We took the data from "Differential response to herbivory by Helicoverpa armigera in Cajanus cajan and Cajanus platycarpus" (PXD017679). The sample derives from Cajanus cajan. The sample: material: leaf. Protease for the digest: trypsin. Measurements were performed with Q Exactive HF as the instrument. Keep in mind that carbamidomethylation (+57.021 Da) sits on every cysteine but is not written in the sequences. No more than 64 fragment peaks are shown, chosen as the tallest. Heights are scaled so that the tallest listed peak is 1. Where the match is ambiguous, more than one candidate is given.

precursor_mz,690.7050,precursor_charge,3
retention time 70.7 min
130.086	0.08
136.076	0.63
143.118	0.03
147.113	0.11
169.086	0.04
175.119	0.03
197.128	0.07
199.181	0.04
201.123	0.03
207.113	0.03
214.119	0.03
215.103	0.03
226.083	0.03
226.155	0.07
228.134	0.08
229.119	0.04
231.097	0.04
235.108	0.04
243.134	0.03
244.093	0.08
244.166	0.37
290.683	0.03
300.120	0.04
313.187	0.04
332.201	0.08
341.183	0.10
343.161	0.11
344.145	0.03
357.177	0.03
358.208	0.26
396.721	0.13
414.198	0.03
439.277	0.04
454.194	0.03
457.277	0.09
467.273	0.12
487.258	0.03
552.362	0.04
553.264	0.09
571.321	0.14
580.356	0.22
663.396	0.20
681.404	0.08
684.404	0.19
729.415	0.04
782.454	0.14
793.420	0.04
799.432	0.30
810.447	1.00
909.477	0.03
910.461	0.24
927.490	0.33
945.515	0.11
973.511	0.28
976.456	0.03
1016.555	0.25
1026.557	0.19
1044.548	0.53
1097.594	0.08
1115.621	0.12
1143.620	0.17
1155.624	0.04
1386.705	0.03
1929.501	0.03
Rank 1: RNPVLTEYAVQDLNVNPK - 0.99
Modifications: none; Molecular formula: C91H148N26O29; Share of listed intensity explained: 93%; Protein: Methyltransferase type 11 domain-containing protein (KK1_036878, A0A151RGU5); Protein positions: 177-194; Species: Cajanus cajan; Residues whose order the peaks leave open: R1-V4
Fragment assignments: 147.11 -> y1, 244.17 -> y2, 358.21 -> y3, 457.28 -> y4, 571.32 -> y5, 684.40 -> y6, 799.43 -> y7, 927.49 -> y8, 1026.56 -> y9, 1097.59 -> y10, 467.27 -> b4, 580.36 -> b5, 290.68 -> b5++, 681.40 -> b6, 810.45 -> b7, 973.51 -> b8, 487.26 -> b8++, 1044.55 -> b9, 1143.62 -> b10, 1386.71 -> b12, 130.09 -> y1-NH3, 226.16 -> y2-H2O, 341.18 -> y3-NH3, 909.48 -> y8-H2O, 910.46 -> y8-NH3, 663.40 -> b6-H2O, 332.20 -> b6-H2O++, 793.42 -> b7-NH3, 396.72 -> b7-H2O++, 439.28 -> a4, 552.36 -> a5, 782.45 -> a7, 945.52 -> a8, 1016.56 -> a9, 1115.62 -> a10, 197.13 -> int(PV), 201.12 -> int(DL-CO), 207.11 -> int(YA-CO), 214.12 -> int(NV), 228.13 -> int(VQ), 229.12 -> int(DL), 231.10 -> int(TE), 235.11 -> int(YA), 244.09 -> int(QD), 343.16 -> int(VQD), 357.18 -> int(QDL), 414.20 -> int(AVQD), 136.08 -> Y immonium